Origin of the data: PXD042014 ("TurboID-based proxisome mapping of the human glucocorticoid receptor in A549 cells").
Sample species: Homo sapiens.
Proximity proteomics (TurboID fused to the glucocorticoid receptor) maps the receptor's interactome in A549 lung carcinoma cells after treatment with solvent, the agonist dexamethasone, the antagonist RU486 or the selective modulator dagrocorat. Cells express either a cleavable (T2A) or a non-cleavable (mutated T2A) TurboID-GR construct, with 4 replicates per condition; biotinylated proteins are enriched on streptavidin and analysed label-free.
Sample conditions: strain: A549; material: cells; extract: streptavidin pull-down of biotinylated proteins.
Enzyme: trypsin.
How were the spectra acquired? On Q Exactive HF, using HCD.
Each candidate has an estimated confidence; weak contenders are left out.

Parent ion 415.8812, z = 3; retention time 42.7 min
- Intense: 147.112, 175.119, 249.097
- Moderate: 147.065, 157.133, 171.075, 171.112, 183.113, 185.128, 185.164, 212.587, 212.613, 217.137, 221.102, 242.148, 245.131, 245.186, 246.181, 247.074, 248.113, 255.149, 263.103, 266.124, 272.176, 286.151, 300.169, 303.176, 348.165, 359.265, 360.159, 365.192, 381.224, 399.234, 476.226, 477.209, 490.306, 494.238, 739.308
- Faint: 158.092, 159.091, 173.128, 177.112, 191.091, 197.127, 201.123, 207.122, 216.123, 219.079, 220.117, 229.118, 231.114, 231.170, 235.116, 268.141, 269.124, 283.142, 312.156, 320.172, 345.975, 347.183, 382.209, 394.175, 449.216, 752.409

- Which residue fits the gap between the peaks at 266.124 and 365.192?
  The peaks are 99.068 apart, matching valine (V) with residue mass 99.068.

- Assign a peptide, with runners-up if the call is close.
  QHVEFDMLVK (confidence 99%)

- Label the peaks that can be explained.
  y1 (147.112), y2 (246.181), b2-H2O (248.113), b2-NH3 (249.097), b2 (266.124), b3-H2O (347.183), b3-NH3 (348.165), y3 (359.265), internal-DML (360.159), b3 (365.192), b4-H2O (476.226), b4-NH3 (477.209), y4 (490.306), b4 (494.238), b6-NH3 (739.308), y6 (752.409)

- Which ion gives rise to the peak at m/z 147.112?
  m/z 147.112 is identified as y1, representing the last residue (K), charge 1+.